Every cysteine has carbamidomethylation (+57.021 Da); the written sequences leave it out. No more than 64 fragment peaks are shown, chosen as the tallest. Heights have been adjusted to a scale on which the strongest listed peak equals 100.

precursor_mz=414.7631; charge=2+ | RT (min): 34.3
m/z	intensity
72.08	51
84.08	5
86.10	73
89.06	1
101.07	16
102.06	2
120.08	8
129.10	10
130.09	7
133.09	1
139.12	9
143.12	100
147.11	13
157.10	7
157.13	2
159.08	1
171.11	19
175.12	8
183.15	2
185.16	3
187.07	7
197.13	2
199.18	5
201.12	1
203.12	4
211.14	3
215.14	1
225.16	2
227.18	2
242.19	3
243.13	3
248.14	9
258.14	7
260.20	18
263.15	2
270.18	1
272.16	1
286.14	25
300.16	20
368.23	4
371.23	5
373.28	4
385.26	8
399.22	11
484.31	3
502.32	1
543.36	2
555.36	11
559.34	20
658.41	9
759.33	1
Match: GLVGEIIK
Estimated confidence: probable, 85%
Elemental formula: C38H69N9O11; Calculated monoisotopic mass: 827.5117 Da; Precursor error: -0.0 ppm; Matched intensity: 79%; Cleavages seen: 5 of 7; Measured neutral mass: 827.512 Da; Order taken from the database: G1-L2, G4-E5
Peak annotations:
143.12	a2
86.10	imm. L/I
72.08	imm. V
286.14	internal VGE
559.34	y5
300.16	internal GEI
171.11	b2
260.20	y2
147.11	y1
399.22	internal LVGE
129.10	y1-H2O
658.41	y6
157.10	internal VG
187.07	internal GE
130.09	y1-NH3
84.08	imm. K-NH3
199.18	internal II-CO
373.28	y3
242.19	a3
243.13	internal EI
484.31	y4-H2O
227.18	internal II
102.06	imm. E
159.08	internal GE-CO
270.18	b3
215.14	internal EI-CO

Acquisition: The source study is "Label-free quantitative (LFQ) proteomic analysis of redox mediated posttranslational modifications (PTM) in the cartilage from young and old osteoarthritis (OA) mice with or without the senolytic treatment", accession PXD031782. This sample is of Mus musculus origin. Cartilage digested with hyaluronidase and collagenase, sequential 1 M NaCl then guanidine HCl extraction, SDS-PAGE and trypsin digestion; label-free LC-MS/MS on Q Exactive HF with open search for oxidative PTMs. Sample conditions: strain: C57BL/6; material: knee joint cartilage; health: osteoarthritis (anterior cruciate ligament transection). The proteins were cleaved with trypsin. Spectra from Q Exactive HF.